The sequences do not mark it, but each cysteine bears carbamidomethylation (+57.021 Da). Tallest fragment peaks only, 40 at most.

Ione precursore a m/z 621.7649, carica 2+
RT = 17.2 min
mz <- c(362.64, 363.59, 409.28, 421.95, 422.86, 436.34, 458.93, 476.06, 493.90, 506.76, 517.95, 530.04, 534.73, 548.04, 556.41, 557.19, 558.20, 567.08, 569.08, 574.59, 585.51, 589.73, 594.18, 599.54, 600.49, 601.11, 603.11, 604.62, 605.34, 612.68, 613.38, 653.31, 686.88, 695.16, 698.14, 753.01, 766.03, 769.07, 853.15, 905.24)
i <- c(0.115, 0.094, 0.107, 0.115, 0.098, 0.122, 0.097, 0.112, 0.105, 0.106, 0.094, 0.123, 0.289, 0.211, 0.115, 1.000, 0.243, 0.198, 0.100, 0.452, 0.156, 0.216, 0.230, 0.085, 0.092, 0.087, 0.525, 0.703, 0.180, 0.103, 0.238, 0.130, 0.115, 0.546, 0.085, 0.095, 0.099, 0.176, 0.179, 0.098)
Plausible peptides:
#1 SSQSSAGAMTCR (99%)
Mods: only the fixed ones
Elemental formula: C45H79N17O20S2
Calculated mass: 1241.5129 Da
Matched intensity: 23%
Cleavages seen: 5 of 11
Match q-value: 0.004
Cleavage: one end was not made by the enzyme
Order not shown by the fragments: Q3-S4, G7-A8, M9-R12
Marked peaks: b5-H2O (458.93), b6-H2O (530.04), y10^2 (534.73), b6 (548.04), y4 (567.08), p-H2O^2 (612.68), y6 (695.16), y7 (766.03), y8 (853.15)

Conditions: The protein sample was treated with trypsin for digestion. Fragmentation: CID. The fragment scans are low resolution (about ±0.5 m/z).